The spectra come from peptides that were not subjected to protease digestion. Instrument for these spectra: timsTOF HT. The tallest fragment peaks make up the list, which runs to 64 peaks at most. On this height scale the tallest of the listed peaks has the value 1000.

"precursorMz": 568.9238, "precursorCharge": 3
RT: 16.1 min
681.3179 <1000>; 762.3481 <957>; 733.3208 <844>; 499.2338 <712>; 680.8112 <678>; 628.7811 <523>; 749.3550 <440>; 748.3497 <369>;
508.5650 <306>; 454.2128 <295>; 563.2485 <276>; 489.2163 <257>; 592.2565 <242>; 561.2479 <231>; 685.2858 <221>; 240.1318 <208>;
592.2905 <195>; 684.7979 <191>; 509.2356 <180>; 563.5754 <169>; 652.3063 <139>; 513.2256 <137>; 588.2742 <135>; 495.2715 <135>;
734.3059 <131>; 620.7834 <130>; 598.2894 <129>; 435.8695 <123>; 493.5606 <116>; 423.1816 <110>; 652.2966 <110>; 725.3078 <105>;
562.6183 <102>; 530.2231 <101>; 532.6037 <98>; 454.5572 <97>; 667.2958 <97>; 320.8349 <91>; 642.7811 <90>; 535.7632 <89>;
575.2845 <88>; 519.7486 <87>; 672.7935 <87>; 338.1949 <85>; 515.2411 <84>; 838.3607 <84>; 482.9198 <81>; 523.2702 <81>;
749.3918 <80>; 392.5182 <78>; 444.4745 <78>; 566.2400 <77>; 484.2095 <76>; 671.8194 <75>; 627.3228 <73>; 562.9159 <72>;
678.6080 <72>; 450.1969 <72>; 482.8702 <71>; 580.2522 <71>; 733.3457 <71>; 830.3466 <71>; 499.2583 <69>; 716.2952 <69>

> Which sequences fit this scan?
(-17.03)-QKPWSQHYHQGYY (99%)

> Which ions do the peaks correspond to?
240.1318 b2 | 484.2095 y7 2+ | 489.2163 y11 3+ | 495.2715 a4 | 499.2338 int. PWSQ | 519.7486 b8 2+ | 523.2702 b4 | 530.2231 y4 | 562.9159 p-H2O 3+ | 563.2485 p-NH3 3+ | 588.2742 b9 2+ | 592.2905 b5-H2O | 652.3063 b10 2+ | 667.2958 y5 | 671.8194 b11-H2O 2+ | 680.8112 b11 2+ | 681.3179 b11 2+ isotope | 684.7979 y10 2+ | 733.3208 y11 2+ | 762.3481 b12 2+ | 830.3466 y6